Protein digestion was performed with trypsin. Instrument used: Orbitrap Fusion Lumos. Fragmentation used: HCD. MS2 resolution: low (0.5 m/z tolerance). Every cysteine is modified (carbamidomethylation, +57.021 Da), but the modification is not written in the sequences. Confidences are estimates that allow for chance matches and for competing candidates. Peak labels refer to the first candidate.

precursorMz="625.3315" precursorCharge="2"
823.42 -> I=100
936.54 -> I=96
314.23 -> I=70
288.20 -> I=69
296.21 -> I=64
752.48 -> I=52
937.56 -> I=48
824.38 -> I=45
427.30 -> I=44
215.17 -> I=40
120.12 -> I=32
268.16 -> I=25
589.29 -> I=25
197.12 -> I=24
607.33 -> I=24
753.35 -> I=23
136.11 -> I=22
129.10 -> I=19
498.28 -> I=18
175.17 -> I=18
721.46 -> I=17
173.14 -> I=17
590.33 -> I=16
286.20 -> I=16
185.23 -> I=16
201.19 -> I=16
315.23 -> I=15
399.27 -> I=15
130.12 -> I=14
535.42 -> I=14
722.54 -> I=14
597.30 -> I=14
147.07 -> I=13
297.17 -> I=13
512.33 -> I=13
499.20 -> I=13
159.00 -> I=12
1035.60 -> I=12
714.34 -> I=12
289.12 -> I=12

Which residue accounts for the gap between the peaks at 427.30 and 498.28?
Observed 70.98, residue mass 71.04, matched to alanine (A).

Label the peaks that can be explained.
136.11 = imm(Y); 159.00 = imm(W); 175.17 = y1; 197.12 = b2-H2O; 215.17 = b2; 286.20 = a3; 288.20 = y2; 296.21 = b3-H2O; 314.23 = b3; 399.27 = a4; 427.30 = b4; 498.28 = b5; 589.29 = y4; 752.48 = y5; 753.35 = y5 M+1; 823.42 = y6; 824.38 = y6 M+1; 936.54 = y7; 937.56 = y7 M+1; 1035.60 = y8

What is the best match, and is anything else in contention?
1. (+42.01)-ATVLAYWDIR, 0.99

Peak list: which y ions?
y1, y2, y4, y5, y6, y7 and y8.

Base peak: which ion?
The ion y6 accounts for m/z 823.42: the last 6 residues (AYWDIR), charge 1+.

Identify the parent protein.
glutathione transferase (A0A913XGQ9), residues 2 to 11.

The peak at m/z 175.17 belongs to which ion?
The m/z 175.17 peak is y1, meaning the last residue (R), charge 1+.